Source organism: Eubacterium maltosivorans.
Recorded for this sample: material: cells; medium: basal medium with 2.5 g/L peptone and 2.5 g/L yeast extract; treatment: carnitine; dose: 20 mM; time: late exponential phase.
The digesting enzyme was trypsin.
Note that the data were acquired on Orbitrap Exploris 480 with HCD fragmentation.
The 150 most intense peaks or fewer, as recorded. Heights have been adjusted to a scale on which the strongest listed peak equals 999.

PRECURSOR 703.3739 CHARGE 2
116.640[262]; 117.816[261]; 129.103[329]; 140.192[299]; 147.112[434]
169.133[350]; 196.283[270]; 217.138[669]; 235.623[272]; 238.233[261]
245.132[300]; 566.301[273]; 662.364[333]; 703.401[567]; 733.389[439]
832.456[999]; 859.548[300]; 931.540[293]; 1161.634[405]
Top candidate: LMETVVAC(+71.04)DIIK (0.70); or another sequence or form (0.30)
Observed mass: 1404.733 Da
What each peak is: 147.112 = y_1 | 662.364 = y_5 | 733.389 = y_6 | 832.456 = y_7 | 931.540 = y_8 | 1161.634 = y_10 | 245.132 = b_2 | 129.103 = y_1-H2O | 217.138 = a_2